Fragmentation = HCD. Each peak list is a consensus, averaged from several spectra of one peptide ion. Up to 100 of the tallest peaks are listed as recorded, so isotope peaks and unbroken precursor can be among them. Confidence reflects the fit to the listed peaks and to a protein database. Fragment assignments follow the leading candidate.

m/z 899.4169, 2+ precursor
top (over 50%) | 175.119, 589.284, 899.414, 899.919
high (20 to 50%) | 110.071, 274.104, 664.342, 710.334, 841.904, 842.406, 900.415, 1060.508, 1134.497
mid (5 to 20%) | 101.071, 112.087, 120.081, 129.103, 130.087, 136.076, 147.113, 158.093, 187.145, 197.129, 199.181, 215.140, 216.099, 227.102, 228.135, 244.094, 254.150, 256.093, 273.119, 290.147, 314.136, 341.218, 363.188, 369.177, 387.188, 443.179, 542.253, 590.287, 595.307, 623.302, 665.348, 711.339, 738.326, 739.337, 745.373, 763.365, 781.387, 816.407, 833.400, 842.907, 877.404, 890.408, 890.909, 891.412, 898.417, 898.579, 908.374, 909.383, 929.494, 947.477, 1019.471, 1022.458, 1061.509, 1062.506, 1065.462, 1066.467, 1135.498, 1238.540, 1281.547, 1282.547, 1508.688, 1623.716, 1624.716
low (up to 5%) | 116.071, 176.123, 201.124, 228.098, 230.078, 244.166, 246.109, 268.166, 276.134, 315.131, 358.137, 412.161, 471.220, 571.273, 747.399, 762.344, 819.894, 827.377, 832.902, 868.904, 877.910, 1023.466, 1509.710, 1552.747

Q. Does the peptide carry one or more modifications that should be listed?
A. Yep: a sodium ion in place of a proton on E7.

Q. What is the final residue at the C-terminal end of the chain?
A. Arginine, R.

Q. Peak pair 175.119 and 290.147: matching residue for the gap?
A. Spacing 115.028 -> aspartate (D), residue mass 115.027.

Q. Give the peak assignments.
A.
ion	m/z
immonium Q	101.071
immonium R-NH3	112.087
immonium F	120.081
y1-NH3	158.093
y1	175.119
y1 isotope	176.123
int(TL-CO)	187.145
int(TL-H2O)	197.129
int(IS)	201.124
int(TL)	215.140
int(QV)	228.135
a3	246.109
b3-H2O	256.093
y2-NH3	273.119
b3	274.104
int(FQ)	276.134
y2	290.147
b4-H2O	369.177
b4	387.188
y5	664.342
y5 isotope	665.348
a7	710.334
a7 isotope	711.339
b7	738.326
b7 isotope	739.337
y6-NH3	762.344
y15-H2O++	832.902
y15-H2O++ isotope	833.400
y15++	841.904
y15++ isotope	842.406
y15++ 2nd isotope	842.907
prec-H2O++	890.408
prec-NH3++	890.909
prec-NH3++ isotope	891.412
prec++	899.414
prec++ isotope	899.919
prec++ 2nd isotope	900.415
b10	1019.471
y9	1060.508
y9 isotope	1061.509
y9 2nd isotope	1062.506
b11	1134.497
b11 isotope	1135.498
b14	1508.688
b14 isotope	1509.710
b15	1623.716
b15 isotope	1624.716

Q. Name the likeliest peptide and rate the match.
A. {"DGTLISEPPSDFQVDR, carrying a sodium ion in place of a proton (+21.982 Da) at an undetermined site": 0.99}

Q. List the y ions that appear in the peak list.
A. y1, y2, y5, y9 and y15.

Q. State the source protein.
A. Histidine biosynthesis bifunctional protein HisB (hisB, P06987), residues 11 to 26.

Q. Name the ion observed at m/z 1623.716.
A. For m/z 1623.716, the assignment is b15: the first 15 residues (DGTLISEPPSDFQVD), charge 1+.

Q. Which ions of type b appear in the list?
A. b3, b4, b7, b10, b11, b14 and b15.